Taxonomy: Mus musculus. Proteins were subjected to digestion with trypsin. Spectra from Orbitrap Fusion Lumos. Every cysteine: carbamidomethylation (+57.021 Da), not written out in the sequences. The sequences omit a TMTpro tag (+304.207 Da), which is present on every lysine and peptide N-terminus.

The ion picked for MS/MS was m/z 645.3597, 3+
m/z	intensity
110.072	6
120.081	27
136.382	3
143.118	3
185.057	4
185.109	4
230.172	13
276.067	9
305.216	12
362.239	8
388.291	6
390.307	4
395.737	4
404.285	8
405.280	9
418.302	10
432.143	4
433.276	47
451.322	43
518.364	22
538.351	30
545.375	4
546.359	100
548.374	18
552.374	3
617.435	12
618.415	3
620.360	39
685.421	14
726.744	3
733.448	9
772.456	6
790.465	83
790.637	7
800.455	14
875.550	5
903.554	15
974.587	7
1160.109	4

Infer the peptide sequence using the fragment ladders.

Given a precursor m/z of 645.3597 and a charge of 3+, the neutral mass equals 1933.057 Da.

The y series is read from the C-terminus and starts from water plus a proton (19.018):
y1 451.322: +432.304 = K(+304.21)
y2 538.351: +87.029 = S
y3 685.421: +147.070 = F
y4 800.455: +115.034 = D
From the end of the y ladder to the whole peptide (MH+): 1133.61 = an open gap

b series read N-terminus first; origin at a proton (1.007):
b1 418.302: +417.295 = L/I with the terminal +304.21
b3 620.360: +202.058 = tentatively A + M, or D + S, order unknown
b4 733.448: +113.088 = L/I
b5 790.465: +57.017 = G
b6 903.554: +113.089 = L/I
b7 974.587: +71.033 = A

Between the cleavages of b 974.587 and y 800.455, by the precursor mass: 160.03 = C(+57.02)

Sequence with mass gaps: L(202.058 Da)LGLACDFSK. Each L may be isoleucine.

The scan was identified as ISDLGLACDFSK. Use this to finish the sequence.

SD accounts for the 202.058 gap (calc. 202.059).
The peptide's calculated mass is 1933.048 Da.

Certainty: 0.99
Marked peaks: [(120.081, "imm. F"), (276.067, "CD internal"), (305.216, "intact tag"), (390.307, "a1"), (418.302, "b1"), (451.322, "y1"), (538.351, "y2"), (620.360, "b3"), (685.421, "y3"), (733.448, "b4"), (772.456, "b5-H2O"), (790.465, "b5"), (800.455, "y4"), (875.550, "a6"), (903.554, "b6"), (974.587, "b7")]